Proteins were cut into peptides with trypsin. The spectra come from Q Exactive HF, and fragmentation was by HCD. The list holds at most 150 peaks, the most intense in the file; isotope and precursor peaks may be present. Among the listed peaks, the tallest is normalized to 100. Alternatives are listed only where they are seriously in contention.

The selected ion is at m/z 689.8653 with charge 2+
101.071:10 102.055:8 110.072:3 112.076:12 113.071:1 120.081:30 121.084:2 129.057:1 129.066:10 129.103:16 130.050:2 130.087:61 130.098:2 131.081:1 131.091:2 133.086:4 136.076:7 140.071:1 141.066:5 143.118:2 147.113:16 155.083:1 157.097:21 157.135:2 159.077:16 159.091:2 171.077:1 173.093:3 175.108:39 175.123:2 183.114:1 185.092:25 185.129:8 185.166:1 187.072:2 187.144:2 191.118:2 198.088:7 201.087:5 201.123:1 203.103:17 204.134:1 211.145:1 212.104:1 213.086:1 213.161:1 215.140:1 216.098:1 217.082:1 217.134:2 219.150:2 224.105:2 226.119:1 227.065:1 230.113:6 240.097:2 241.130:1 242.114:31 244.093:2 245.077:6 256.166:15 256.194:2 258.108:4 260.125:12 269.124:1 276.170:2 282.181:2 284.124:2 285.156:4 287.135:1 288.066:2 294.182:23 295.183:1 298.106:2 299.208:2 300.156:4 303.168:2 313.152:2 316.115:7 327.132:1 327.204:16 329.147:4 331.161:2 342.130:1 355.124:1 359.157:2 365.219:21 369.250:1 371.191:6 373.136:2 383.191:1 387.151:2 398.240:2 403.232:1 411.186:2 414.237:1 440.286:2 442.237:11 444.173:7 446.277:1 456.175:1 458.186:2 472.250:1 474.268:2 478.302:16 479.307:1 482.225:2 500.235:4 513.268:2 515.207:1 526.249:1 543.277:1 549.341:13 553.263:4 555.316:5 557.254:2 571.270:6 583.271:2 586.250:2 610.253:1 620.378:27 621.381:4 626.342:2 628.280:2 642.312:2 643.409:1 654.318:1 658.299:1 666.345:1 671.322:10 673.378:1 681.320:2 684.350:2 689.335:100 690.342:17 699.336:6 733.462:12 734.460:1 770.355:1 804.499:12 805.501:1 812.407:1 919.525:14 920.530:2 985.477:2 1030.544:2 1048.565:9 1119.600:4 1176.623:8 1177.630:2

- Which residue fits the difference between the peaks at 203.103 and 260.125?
  The two peaks differ by 57.022; this matches glycine (G), residue mass 57.021.

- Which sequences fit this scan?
  TTGAEDAIAALAFK (very high, 99%)

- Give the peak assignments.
  y1 147.113, y2 294.182, y3 365.219, y4 478.302, y5 549.341, y6 620.378, y7 733.462, y8 804.499, y9 919.525, y10 1048.565, y11 1119.600, y12 1176.623, b2 203.103, b3 260.125, b4 331.161, y1-H2O 129.103, y1-NH3 130.087, y2-H2O 276.170, b2-H2O 185.092, b3-H2O 242.114, b4-H2O 313.152, a2 175.108, a4 303.168, int(GA-CO) 101.071, int(GA) 129.066, int(TG-CO) 131.081, int(TG-H2O) 141.066, int(AI-CO) 157.135, int(TG) 159.077, int(AE-CO) 173.093, int(AI) 185.129, int(DA) 187.072, int(AE) 201.087, int(TGA-H2O) 212.104, int(ED-CO) 217.082, int(ED-H2O) 227.065, int(TGA) 230.113, int(GAE-H2O) 240.097, int(ED) 245.077, int(AIA) 256.166, int(GAE) 258.108, int(AED-H2O) 298.106, int(DAI) 300.156, int(AED) 316.115, int(AIAA) 327.204, int(TGAE) 359.157, int(IAAL) 369.250, int(DAIA) 371.191, int(GAED) 373.136, int(AEDA) 387.151, int(ALAF) 403.232, immonium E 102.055, immonium F 120.081, immonium F+i 121.084, y1-NH3+i 131.091, y2+i 295.183, y4+i 479.307, y6+i 621.381, y7+i 734.460, y8+i 805.501, y9+i 920.530, y12+i 1177.630

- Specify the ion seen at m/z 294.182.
  m/z 294.182 is due to y2, that is, the last 2 residues (FK), charge 1+.

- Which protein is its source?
  Jacalin-related lectin 36 (JAL36, Q9LIF8), residues 71 to 84; number of other genes with the same peptide: 4.